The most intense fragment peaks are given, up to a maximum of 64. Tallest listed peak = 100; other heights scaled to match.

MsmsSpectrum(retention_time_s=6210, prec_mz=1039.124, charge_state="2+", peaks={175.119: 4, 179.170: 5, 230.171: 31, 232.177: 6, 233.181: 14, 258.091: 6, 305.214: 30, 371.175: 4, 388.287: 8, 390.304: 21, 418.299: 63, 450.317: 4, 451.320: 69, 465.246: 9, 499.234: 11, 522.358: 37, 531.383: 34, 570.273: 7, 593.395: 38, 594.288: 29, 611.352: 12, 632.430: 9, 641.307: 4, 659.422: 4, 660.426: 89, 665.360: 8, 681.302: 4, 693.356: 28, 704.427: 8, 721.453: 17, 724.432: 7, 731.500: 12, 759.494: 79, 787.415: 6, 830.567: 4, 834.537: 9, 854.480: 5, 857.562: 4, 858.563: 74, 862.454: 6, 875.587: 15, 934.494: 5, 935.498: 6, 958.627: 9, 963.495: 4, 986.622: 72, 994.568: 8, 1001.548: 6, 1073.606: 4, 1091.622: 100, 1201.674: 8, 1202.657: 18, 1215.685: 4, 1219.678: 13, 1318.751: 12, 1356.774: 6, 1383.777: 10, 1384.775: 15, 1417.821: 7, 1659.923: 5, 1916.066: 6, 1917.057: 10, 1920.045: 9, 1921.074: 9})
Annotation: 451.320 y1+ +K[TMTpro], 522.358 y2+ +A, 593.395 y3+ +A, 721.453 y4+ +Q, 834.537 y5+ +L, 994.568 y6+ +C[Carbamidomethyl], 1091.622 y7+ +P, 1219.678 y8+ +Q, 1318.751 y9+ +V, 1417.821 y10+ +V, 418.299 b1+ +[TMTpro]-L, 531.383 b2+ +L, 660.426 b3+ +E, 759.494 b4+ +V, 858.563 b5+ +V, 986.622 b6+ +Q, 704.427 y4-NH3+, 1202.657 y8-NH3+, 390.304 a1+, 632.430 a3+, 731.500 a4+, 830.567 a5+, 958.627 a6+, 258.091 int. PC[Carbamidomethyl], 371.175 int. PC[Carbamidomethyl]L, 499.234 int. QPC[Carbamidomethyl]L, 570.273 int. PC[Carbamidomethyl]LQA, 641.307 int. PC[Carbamidomethyl]LQAA, 305.214 whole tag
Best match: [TMTpro]-LLEVVQPC[Carbamidomethyl]LQAAK[TMTpro], 0.99
PTMs: a TMTpro tag on the N-terminus, carbamidomethylation on C8 and a TMTpro tag on K13; Elemental formula: C81[13C]14H163N19[15N]4O25S; Monoisotopic mass: 2076.2262 Da; Share of listed intensity explained: 73%; Backbone bonds with an ion: 12 of 12; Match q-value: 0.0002; Protein match: E3 ubiquitin-protein ligase HUWE1 (HUWE1, Q7Z6Z7); Residues: 1560-1572; Organism: Homo sapiens; Stretches of unproven order: none

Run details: Host proteins cross-linked to influenza A haemagglutinin were knocked down by siRNA in A549 cells, and the effect on the host proteome and on haemagglutinin glycosylation after infection was measured. Full proteome and glycopeptide-enriched samples were TMT-labelled, pooled and pre-fractionated before LC-MS/MS; these runs are full-proteome fractions of one TMT set. Enzyme used for proteolysis: trypsin. How were the ions fragmented? By HCD.